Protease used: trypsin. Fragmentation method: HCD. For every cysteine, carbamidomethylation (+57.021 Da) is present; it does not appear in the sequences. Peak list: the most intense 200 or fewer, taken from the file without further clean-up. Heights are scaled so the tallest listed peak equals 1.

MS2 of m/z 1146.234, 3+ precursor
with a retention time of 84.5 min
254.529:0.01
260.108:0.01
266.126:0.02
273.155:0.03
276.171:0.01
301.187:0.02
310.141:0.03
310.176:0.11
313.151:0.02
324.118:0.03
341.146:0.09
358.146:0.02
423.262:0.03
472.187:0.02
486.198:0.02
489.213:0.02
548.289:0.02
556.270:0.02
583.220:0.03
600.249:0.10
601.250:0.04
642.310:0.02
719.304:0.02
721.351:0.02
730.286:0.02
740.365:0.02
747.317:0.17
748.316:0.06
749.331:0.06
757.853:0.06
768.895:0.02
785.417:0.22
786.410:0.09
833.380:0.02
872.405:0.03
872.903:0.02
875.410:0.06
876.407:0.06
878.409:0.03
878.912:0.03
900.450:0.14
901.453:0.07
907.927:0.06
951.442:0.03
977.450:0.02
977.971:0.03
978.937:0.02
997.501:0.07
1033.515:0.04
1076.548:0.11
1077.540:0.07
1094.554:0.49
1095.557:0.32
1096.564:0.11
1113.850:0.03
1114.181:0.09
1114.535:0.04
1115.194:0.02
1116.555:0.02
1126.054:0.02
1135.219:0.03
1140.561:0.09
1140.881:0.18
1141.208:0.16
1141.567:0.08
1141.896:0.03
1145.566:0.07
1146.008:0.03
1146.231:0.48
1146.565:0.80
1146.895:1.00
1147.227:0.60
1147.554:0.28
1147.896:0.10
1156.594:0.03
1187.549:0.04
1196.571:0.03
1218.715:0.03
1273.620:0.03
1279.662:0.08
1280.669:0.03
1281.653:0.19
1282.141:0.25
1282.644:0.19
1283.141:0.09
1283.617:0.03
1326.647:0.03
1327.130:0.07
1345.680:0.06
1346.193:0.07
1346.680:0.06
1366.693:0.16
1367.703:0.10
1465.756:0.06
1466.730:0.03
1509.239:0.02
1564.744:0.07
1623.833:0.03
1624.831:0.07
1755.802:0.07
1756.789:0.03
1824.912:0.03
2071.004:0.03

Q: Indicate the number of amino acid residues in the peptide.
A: It contains 32 residues.

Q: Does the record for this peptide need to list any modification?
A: Yes, the peptide is modified: deamidation on N25.

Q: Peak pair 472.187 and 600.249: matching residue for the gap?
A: The spacing of 128.062 matches glutamine (Q), whose residue mass is 128.059.

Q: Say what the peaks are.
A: internal MQ at 260.108, internal SGK at 273.155, internal FK at 276.171, internal PPN(deam) at 310.141, y2 at 310.176, a3 at 313.151, b3-NH3 at 324.118, b3 at 341.146, internal PEM at 358.146, y3 at 423.262, b4 at 472.187, b5-NH3 at 583.220, b5 at 600.249, b5+i at 601.250, b6-NH3 at 730.286, b6 at 747.317, b6+i at 748.316, b13-NH3²⁺ at 749.331, b13²⁺ at 757.853, y15²⁺ at 768.895, y7 at 785.417, b7 at 875.410, b7+i at 876.407, y8 at 900.450, y8+i at 901.453, b18-H2O²⁺ at 977.450, y9 at 997.501, y10-H2O at 1076.548, y10 at 1094.554, y10+i at 1095.557, y10+2i at 1096.564, y22-H2O²⁺ at 1116.555, prec-NH3³⁺ at 1140.561, prec³⁺ at 1146.231, prec³⁺+i at 1146.565, prec³⁺+2i at 1146.895, prec³⁺+3i at 1147.227, b10 at 1187.549, y12 at 1279.662, y12+i at 1280.669, y25²⁺ at 1281.653, b25²⁺ at 1326.647, y26²⁺ at 1345.680, y26²⁺+i at 1346.193, y13 at 1366.693, y13+i at 1367.703, y14 at 1465.756, y16 at 1623.833, b19 at 2071.004

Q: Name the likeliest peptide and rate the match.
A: NPEMQFKPNTPETVEASAVSGKPPN(deam)GFSAIYK
Posterior probability: 99%
Lower-ranked matches: nothing close

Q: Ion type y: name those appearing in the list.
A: y2, y3, y7, y8, y9, y10, y12, y13, y14, y15, y16, y25 and y26.

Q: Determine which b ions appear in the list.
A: b3, b4, b5, b6, b7, b10, b13, b19 and b25.

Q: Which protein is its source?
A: BCL-6 corepressor (BCOR, Q6W2J9), residues 119 to 150.

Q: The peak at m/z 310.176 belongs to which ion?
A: That's y2 at m/z 310.176, in other words the last 2 residues (YK), charge 1+.